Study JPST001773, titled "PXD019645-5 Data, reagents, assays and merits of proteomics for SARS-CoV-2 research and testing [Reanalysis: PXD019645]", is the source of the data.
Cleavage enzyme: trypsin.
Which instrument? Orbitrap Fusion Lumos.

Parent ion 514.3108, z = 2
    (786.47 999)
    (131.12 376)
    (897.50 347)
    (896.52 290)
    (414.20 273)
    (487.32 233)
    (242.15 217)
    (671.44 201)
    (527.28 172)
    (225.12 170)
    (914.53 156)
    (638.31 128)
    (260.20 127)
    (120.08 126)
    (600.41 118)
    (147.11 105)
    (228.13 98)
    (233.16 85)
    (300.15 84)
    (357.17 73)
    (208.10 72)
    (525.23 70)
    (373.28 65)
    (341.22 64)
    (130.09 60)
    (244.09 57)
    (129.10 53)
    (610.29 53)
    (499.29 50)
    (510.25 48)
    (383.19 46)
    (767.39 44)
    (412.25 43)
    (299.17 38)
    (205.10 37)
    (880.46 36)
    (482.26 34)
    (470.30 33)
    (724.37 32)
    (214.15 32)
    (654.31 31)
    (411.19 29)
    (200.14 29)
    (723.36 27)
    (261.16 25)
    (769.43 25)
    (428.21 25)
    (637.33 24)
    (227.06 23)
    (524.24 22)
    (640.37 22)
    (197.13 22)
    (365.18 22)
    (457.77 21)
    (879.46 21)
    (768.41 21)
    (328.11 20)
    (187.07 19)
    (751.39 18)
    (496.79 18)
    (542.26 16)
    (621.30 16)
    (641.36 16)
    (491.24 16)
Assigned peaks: [(786.47, "y7"), (897.50, "y8-17"), (896.52, "y8-18"), (414.20, "internal DAIN"), (487.32, "y4"), (242.15, "b2"), (671.44, "y6"), (225.12, "b2-17"), (914.53, "y8"), (638.31, "b6-17"), (260.20, "y2"), (600.41, "y5"), (147.11, "y1"), (228.13, "internal IN"), (300.15, "internal DAI"), (357.17, "b3"), (373.28, "y3"), (341.22, "internal INI"), (130.09, "y1-17"), (244.09, "internal QD"), (129.10, "y1-18"), (412.25, "internal AINI"), (299.17, "internal AIN"), (470.30, "y4-17"), (214.15, "a2"), (411.19, "b4-17"), (200.14, "internal IN-28"), (428.21, "b4"), (637.33, "b6-18"), (457.77, "y8^2"), (187.07, "internal DA"), (751.39, "b7-17")]
Peptide: LQDAINILK
Match probability: 0.99
Modifications: none
Calculated monoisotopic mass: 1026.6073 Da
Error: -0.3 ppm
Intensity explained: 72%
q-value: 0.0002
Measured neutral mass: 1026.607 Da
Order not fixed by the main ion series: none